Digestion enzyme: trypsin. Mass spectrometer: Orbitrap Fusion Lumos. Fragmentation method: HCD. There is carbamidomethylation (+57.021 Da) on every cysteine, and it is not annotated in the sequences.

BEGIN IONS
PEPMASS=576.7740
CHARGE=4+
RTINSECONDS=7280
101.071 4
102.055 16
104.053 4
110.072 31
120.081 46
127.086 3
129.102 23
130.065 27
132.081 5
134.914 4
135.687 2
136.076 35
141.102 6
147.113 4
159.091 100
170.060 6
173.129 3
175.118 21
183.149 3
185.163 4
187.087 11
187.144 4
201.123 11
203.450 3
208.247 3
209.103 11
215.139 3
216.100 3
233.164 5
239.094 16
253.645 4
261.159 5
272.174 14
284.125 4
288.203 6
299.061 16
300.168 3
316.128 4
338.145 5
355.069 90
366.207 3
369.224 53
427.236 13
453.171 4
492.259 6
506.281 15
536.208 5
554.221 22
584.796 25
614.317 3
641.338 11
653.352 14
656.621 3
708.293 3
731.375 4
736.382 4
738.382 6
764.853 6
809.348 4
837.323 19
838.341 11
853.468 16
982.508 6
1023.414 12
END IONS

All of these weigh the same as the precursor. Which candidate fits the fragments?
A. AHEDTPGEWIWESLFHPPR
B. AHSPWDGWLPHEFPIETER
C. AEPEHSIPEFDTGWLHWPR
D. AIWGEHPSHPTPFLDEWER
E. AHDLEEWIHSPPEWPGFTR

AHEDTPGEWIWESLFHPPR, option A. Matched fragment ions of the b and y series: 17 for A, 2 for B, 2 for C, 1 for D and 2 for E.

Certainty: 99%
Marked peaks: y(1) (175.118), y(2) (272.174), y(3) (369.224), y(4) (506.281), y(4)²⁺ (253.645), y(5) (653.352), y(7) (853.468), y(7)²⁺ (427.236), y(8) (982.508), y(9)²⁺ (584.796), y(10)²⁺ (641.338), b(2) (209.103), b(3) (338.145), b(4) (453.171), b(5) (554.221), b(7) (708.293), b(9) (1023.414), b(5)-H2O (536.208), int SL-CO (173.129), int SL (201.123), int LF-CO (233.164), int LF (261.159), int PGE (284.125), int WI (300.168), int EW (316.128), E immonium (102.055), H immonium (110.072), F immonium (120.081), W immonium (159.091)